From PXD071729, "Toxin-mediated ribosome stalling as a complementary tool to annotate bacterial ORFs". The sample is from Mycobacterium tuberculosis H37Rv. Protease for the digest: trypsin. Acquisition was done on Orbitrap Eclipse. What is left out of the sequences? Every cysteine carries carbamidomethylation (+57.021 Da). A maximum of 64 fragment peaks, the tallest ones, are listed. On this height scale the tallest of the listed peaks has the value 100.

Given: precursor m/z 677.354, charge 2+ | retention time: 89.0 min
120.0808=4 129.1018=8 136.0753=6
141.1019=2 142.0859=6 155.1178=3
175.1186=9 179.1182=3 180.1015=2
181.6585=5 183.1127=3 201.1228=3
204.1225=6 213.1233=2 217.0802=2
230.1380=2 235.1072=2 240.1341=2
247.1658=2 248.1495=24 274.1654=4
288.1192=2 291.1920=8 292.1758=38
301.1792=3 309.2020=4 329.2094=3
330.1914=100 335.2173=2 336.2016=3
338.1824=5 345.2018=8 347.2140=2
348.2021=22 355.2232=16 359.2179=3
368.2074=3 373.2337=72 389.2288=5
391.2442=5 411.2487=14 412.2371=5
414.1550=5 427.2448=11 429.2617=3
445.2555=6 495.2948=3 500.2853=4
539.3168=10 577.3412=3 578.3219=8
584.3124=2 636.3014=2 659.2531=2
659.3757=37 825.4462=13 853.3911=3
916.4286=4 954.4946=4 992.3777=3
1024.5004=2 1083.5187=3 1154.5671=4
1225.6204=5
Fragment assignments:
mz,ion
175.1186,y1
500.2853,y4
825.4462,y7
954.4946,y8
1083.5187,y9
1154.5671,y10
1225.6204,y11
183.1127,b2-NH3
Putative peptide: KAAEEPVEVPER
Est. probability: 0.90
Mods: none; Calculated monoisotopic mass: 1352.6936 Da; Explained intensity: 8%; Protein's organism: Mycobacterium tuberculosis; Precursor neutral mass: 1352.693 Da; Order not fixed by the main ion series: P6-E8, V9-E11